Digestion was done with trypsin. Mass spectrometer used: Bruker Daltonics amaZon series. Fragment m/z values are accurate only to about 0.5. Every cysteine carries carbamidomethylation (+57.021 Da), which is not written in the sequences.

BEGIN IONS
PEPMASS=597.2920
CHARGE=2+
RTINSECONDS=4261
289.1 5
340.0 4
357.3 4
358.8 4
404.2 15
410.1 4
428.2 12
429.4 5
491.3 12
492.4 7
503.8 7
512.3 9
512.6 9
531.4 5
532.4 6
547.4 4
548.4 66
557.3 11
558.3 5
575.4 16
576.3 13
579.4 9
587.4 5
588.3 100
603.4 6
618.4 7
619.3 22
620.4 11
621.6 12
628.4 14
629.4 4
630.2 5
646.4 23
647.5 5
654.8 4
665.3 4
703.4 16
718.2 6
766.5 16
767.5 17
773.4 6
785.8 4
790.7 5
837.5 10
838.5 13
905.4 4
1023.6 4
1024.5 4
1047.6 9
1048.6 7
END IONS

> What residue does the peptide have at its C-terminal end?
The residue is lysine (K).

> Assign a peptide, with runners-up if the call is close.
1) GLGEAFAGSDAAK 0.99

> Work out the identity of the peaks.
mz,ion
357.3,b4
404.2,y4
428.2,b5
491.3,y5
512.3,y11(2+)
547.4,a6
548.4,y6
557.3,b6-18
558.3,b6-18+i
575.4,b6
588.3,precursor-18(2+)
618.4,a7
619.3,y7
620.4,y7+i
628.4,b7-18
629.4,b7-18+i
646.4,b7
647.5,b7+i
703.4,b8
766.5,y8
837.5,y9
905.4,b10
1023.6,y11
1047.6,b12
1048.6,b12+i

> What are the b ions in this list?
b4, b5, b6, b7, b8, b10 and b12.

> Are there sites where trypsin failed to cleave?
No, none.

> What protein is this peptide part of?
AprA (aprA, A6YCU7), residues 299 to 311; number of other genes with the same peptide: 3.

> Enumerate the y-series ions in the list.
y4, y5, y6, y7, y8, y9 and y11.